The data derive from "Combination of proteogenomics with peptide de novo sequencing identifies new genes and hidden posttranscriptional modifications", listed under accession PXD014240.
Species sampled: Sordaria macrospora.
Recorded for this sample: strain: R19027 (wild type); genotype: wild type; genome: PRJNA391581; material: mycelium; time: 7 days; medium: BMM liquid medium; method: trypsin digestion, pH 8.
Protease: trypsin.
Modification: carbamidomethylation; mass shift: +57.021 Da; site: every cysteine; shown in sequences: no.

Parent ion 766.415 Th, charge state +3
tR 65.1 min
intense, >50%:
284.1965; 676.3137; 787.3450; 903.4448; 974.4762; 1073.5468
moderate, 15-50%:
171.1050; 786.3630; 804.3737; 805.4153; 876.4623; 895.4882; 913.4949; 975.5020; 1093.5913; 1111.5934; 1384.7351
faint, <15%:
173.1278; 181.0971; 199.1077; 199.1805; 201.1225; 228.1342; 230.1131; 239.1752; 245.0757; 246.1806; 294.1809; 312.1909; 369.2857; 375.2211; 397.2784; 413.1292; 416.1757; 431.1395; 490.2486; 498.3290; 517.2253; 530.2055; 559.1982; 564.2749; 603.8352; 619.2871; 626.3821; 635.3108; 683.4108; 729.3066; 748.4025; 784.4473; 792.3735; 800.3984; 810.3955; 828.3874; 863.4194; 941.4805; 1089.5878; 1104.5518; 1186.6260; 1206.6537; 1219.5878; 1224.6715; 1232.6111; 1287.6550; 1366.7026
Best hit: VAIITQGTEPTIVAVQGEDEVK
Assignment confidence: almost certain, 99%
Modifications: none | Explained intensity: 77% | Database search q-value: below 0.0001 | Precursor neutral mass: 2296.223 Da | Order not shown by the fragments: V1-I3, V21-K22
What each peak is:
  181.0971 int PT-H2O
  199.1077 int PT
  228.1342 int VQ
  230.1131 int TQ
  245.0757 int ED
  246.1806 y2
  284.1965 b3
  294.1809 int PTI-H2O
  312.1909 int PTI
  369.2857 a4
  375.2211 y3
  397.2784 b4
  416.1757 int QGTE
  431.1395 int GEDE
  490.2486 y4
  498.3290 b5
  619.2871 y5
  626.3821 b6
  676.3137 y6
  683.4108 b7
  784.4473 b8
  786.3630 y7-H2O
  787.3450 y7-NH3
  804.3737 y7
  895.4882 b9-H2O
  903.4448 y8
  913.4949 b9
  974.4762 y9
  1073.5468 y10
  1093.5913 b11-H2O
  1111.5934 b11
  1186.6260 y11
  1206.6537 b12-H2O
  1224.6715 b12
  1287.6550 y12
  1366.7026 y13-H2O
  1384.7351 y13